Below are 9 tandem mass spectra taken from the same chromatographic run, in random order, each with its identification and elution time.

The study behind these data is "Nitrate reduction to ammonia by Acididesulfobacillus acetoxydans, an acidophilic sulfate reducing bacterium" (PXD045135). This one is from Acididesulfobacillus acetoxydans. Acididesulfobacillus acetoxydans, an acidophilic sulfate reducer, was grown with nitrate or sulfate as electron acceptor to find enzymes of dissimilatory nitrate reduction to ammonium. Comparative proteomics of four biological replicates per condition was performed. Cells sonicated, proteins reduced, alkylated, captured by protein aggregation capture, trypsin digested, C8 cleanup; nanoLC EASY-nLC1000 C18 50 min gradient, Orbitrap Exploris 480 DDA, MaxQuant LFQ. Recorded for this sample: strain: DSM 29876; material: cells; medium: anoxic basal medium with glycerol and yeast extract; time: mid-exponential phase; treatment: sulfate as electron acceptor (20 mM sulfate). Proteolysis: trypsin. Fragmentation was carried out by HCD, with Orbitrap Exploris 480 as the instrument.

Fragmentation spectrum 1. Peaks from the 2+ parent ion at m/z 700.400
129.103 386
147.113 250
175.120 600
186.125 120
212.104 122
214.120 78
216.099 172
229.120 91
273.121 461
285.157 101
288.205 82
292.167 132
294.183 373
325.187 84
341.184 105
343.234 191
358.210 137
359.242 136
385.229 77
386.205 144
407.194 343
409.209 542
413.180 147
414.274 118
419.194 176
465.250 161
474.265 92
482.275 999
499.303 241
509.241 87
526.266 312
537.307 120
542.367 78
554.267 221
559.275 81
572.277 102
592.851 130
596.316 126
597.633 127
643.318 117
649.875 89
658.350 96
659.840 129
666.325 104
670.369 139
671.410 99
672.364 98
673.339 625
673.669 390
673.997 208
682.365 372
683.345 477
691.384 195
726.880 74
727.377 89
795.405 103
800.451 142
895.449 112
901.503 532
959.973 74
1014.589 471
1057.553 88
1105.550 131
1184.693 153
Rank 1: TNGLLTEEKAPVK
ID confidence: 99%
Peak labels: y1-H2O (129.103) | y1 (147.113) | b2 (216.099) | b3 (273.121) | int. NGL (285.157) | y3 (343.234) | a4 (358.210) | b4 (386.205) | y4 (414.274) | y5 (542.367) | y11++ (592.851) | y12++ (649.875) | y6 (671.410) | prec-H2O++ (691.384) | y7 (800.451) | y8 (901.503) | y9 (1014.589) | b10 (1057.553) | y11 (1184.693)
Retention time: 12.4 min

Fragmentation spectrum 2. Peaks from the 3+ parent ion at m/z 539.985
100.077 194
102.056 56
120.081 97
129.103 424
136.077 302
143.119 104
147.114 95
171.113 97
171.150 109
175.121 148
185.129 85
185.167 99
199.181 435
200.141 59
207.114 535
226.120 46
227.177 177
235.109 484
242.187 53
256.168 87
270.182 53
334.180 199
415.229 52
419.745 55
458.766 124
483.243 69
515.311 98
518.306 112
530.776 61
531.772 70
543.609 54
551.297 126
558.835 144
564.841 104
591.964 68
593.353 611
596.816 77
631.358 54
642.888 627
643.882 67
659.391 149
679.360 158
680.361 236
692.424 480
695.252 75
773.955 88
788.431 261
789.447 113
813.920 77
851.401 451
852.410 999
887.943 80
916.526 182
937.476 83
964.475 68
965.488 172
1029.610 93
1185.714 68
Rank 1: AYVVGVLKEGAEKVR
ID confidence: 99%
Peak labels: E immonium (102.056) | Y immonium (136.077) | y1 (175.121) | a2 (207.114) | b2 (235.109) | int. LK (242.187) | int. VVG (256.168) | int. GVL (270.182) | b3 (334.180) | y8++ (458.766) | y9++ (515.311) | y10++ (564.841) | y11++ (593.353) | y12++ (642.888) | y6 (659.391) | y13++ (692.424) | y14++ (773.955) | y7 (788.431) | y8 (916.526) | y9 (1029.610) | y11 (1185.714)
Retention time: 20.0 min

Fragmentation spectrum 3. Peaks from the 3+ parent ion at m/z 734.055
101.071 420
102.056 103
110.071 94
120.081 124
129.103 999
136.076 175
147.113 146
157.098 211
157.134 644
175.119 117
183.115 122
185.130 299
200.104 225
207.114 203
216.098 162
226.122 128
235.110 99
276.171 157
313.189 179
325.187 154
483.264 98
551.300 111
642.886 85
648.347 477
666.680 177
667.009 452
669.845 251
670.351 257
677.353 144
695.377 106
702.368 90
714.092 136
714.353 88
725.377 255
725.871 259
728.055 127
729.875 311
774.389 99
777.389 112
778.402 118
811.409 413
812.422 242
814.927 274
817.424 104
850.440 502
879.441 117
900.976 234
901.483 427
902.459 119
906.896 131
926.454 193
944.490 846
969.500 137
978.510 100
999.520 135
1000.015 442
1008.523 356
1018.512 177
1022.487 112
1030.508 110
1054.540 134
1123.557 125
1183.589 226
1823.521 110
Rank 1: ALQSTAGIFKEKDYPGFATR
ID confidence: 99%
Peak labels: Q immonium (101.071) | E immonium (102.056) | F immonium (120.081) | Y immonium (136.076) | a2 (157.134) | y1 (175.119) | b2 (185.130) | int. QS (216.098) | y2 (276.171) | b3 (313.189) | b5-H2O (483.264) | y5 (551.300) | y6 (648.347) | b13++ (695.377) | b8-NH3 (725.377) | prec-H2O+++ (728.055) | y12++ (729.875) | y7 (811.409) | y14++ (814.927) | y15++ (850.440) | y16++ (900.976) | y16++ iso1 (901.483) | y8 (926.454) | y17++ (944.490) | y18-H2O++ (999.520) | y18-NH3++ (1000.015) | y18++ (1008.523) | y9 (1054.540) | y10 (1183.589)
Retention time: 23.5 min

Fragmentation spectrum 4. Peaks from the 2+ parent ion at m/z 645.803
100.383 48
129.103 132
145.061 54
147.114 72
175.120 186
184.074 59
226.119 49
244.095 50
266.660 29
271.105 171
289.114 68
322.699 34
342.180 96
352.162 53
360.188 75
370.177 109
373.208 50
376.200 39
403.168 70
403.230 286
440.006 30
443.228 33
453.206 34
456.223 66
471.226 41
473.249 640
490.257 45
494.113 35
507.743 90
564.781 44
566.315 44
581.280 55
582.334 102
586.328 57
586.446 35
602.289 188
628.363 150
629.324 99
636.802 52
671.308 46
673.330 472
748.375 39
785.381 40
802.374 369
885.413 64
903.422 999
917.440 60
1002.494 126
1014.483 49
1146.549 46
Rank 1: GSGSVTEAEPGSGR
ID confidence: 99%
Peak labels: b2 (145.061) | y1 (175.120) | b3-H2O (184.074) | b4-H2O (271.105) | b4 (289.114) | b5-H2O (370.177) | y4 (376.200) | y5-NH3 (456.223) | b6-H2O (471.226) | y5 (473.249) | y6 (602.289) | prec-H2O++ (636.802) | b8-H2O (671.308) | y7 (673.330) | y8 (802.374) | y9-H2O (885.413) | y9 (903.422) | y10 (1002.494) | y12 (1146.549)
Retention time: 6.5 min

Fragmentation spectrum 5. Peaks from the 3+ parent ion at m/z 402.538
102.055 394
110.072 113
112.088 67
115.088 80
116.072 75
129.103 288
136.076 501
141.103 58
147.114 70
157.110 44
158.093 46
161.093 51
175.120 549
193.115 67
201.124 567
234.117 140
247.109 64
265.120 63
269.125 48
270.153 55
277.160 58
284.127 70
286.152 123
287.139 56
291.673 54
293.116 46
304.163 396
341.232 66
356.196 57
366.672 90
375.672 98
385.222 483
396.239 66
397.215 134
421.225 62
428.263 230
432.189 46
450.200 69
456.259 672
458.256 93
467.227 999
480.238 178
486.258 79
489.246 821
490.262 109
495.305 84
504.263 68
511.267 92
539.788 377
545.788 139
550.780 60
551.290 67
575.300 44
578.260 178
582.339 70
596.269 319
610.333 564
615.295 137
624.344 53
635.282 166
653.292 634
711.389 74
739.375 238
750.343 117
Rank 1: DLRAPGEYER
ID confidence: 99%
Peak labels: E immonium (102.055) | R-NH3 immonium (112.088) | Y immonium (136.076) | y1-H2O (157.110) | y1-NH3 (158.093) | y1 (175.120) | b3++ (193.115) | a2 (201.124) | y3++ (234.117) | int. EY-CO (265.120) | b5++ (277.160) | int. PGE (284.127) | y2-H2O (286.152) | y2-NH3 (287.139) | int. EY (293.116) | y2 (304.163) | int. LRA (341.232) | y6-H2O++ (366.672) | y6++ (375.672) | b3 (385.222) | a4 (428.263) | y3-NH3 (450.200) | b4 (456.259) | y3 (467.227) | y8-H2O++ (480.238) | y8++ (489.246) | y9++ (545.788) | y4-H2O (578.260) | a6 (582.339) | y4 (596.269) | b6 (610.333) | y5-H2O (635.282) | y5 (653.292) | b7 (739.375) | y6 (750.343)
Retention time: 12.0 min

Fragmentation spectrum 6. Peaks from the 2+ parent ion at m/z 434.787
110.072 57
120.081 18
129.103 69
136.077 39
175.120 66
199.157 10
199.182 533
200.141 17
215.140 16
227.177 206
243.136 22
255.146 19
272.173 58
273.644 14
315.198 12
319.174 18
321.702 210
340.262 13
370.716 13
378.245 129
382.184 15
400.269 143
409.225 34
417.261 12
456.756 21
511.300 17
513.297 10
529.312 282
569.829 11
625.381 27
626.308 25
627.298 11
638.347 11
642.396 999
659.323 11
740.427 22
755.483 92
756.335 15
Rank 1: LILEKPR
ID confidence: 99%
Peak labels: y1 (175.120) | a2 (199.182) | int. LE-CO (215.140) | b2 (227.177) | int. LE (243.136) | y2-NH3 (255.146) | y2 (272.173) | y5++ (321.702) | b3 (340.262) | y6++ (378.245) | y3 (400.269) | y4-H2O (511.300) | y4 (529.312) | y5 (642.396) | y6 (755.483)
Retention time: 10.2 min

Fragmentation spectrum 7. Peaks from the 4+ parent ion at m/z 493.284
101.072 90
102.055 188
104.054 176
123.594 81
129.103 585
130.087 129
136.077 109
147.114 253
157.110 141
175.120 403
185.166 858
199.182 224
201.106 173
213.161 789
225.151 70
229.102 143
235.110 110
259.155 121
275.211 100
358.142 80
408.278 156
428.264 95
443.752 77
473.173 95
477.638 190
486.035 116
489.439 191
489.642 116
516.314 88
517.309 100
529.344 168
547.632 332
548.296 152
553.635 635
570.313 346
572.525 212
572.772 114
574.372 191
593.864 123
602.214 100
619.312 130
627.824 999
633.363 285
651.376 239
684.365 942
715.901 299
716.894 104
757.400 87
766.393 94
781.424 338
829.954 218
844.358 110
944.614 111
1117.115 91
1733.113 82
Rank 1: VLVPMEDEIEIKNGKKK
ID confidence: 99%
Peak labels: E immonium (102.055) | M immonium (104.054) | y1-H2O (129.103) | y1-NH3 (130.087) | y1 (147.114) | a2 (185.166) | b2 (213.161) | y2 (275.211) | y7++ (408.278) | int. KNGK (428.264) | int. PMED (473.173) | y9++ (529.344) | y14+++ (553.635) | y5 (574.372) | y10++ (593.864) | int. PMEDE (602.214) | y11++ (651.376) | y12++ (715.901) | b7-H2O (766.393) | y13++ (781.424) | y14++ (829.954)
Retention time: 18.0 min

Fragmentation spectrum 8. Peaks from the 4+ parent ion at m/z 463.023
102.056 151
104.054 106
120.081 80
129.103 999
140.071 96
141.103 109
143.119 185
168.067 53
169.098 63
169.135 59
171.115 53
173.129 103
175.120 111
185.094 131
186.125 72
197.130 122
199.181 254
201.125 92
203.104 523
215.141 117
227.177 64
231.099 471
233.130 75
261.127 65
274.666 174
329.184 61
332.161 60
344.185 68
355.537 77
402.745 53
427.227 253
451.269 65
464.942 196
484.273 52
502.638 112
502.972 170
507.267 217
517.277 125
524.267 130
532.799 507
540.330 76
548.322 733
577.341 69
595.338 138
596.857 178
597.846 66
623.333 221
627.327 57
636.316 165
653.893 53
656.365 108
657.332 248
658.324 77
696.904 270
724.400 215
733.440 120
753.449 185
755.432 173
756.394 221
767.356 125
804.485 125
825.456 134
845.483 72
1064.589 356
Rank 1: TEILSLKPYAGKPYLR
ID confidence: 99%
Peak labels: E immonium (102.056) | int. LS-CO (173.129) | y1 (175.120) | int. GK (186.125) | int. IL-CO (199.181) | int. LS (201.125) | a2 (203.104) | int. IL (227.177) | b2 (231.099) | int. PY-CO (233.130) | int. PY (261.127) | y4++ (274.666) | int. PYA (332.161) | b3 (344.185) | y9+++ (355.537) | y7++ (402.745) | y3 (451.269) | y12+++ (464.942) | y8++ (484.273) | y13+++ (502.638) | y13+++ iso1 (502.972) | int. PYAGK (517.277) | y9++ (532.799) | y14+++ (540.330) | y4 (548.322) | y10++ (596.857) | y12++ (696.904) | y6 (733.440) | y13++ (753.449) | y7 (804.485) | y9 (1064.589)
Probably mixed in: RFYGVMEGQFR, 3+, precursor 463.90. Ions: b4 (524.267) | b5 (623.333) | y5 (636.316) | y6 (767.356)
Retention time: 23.8 min

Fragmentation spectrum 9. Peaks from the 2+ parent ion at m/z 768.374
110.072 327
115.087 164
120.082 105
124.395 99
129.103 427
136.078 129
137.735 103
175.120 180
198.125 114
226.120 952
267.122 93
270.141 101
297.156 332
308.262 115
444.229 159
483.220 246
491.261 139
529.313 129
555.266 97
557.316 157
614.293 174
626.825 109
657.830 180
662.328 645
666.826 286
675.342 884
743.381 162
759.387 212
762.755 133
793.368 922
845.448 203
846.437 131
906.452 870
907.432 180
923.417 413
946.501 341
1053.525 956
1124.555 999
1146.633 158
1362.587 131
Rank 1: GEPQAFLMGNSATGR
ID confidence: 99%
Peak labels: F immonium (120.082) | y1 (175.120) | int. PQ-CO (198.125) | int. PQ (226.120) | int. PQA (297.156) | int. PQAF (444.229) | b5 (483.220) | y5 (491.261) | int. PQAFL (557.316) | y7 (662.328) | y13-NH3++ (666.826) | y13++ (675.342) | b7 (743.381) | y8 (793.368) | y9 (906.452) | y10 (1053.525) | y11 (1124.555)
Retention time: 23.4 min